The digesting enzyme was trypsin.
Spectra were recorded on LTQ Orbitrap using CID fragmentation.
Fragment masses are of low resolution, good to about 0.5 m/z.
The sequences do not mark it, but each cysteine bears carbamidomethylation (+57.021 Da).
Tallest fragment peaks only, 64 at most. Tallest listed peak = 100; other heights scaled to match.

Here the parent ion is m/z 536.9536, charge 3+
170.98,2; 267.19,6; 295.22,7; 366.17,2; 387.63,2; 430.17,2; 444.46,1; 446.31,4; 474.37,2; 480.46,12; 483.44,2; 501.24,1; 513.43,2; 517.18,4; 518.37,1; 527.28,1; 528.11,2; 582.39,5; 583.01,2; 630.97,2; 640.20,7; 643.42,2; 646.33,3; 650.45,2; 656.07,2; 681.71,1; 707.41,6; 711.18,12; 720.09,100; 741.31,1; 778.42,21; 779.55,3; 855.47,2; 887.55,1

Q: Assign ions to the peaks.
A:
b2 170.98
y13³⁺ 480.46
y14³⁺ 513.43
y6 517.18
y6 M+1 518.37
y12²⁺ 640.20
y7 646.33
y13-H2O²⁺ 711.18
y13²⁺ 720.09
y9 887.55

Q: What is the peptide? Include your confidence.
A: AVCDYILKEAGGKGK
Match probability: 99%